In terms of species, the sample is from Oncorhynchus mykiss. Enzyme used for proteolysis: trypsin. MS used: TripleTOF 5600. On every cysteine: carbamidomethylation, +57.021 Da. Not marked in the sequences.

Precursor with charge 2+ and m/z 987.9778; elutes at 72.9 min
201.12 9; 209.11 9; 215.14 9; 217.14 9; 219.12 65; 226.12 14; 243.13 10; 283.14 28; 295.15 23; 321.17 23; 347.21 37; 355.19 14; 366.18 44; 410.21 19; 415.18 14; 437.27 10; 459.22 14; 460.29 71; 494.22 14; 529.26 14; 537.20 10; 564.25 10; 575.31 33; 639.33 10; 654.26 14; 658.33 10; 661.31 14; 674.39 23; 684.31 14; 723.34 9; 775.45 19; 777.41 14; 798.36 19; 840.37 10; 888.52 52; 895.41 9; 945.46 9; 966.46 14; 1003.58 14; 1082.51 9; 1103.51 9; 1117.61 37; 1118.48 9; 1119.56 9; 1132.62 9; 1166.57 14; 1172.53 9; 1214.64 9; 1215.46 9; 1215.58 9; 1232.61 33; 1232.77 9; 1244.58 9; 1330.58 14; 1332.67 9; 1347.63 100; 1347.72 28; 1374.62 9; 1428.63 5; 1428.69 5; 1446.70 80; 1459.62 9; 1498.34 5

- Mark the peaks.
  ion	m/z
b(2)+	219.12
FF internal	295.15
y(3)+	347.21
b(3)+	366.18
FYV internal	410.21
y(4)+	460.29
y(5)+	575.31
y(6)+	674.39
y(7)+	775.45
b(7)-H2O+	840.37
y(8)+	888.52
y(10)+	1117.61
y(11)-NH3+	1215.58
y(11)+	1232.61
y(12)+	1347.63
y(13)-H2O+	1428.69
y(13)+	1446.70

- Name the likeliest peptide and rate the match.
  AFFYVDDNDLTVDITAR
Est. probability: 99%

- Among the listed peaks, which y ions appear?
  y3, y4, y5, y6, y7, y8, y10, y11, y12 and y13.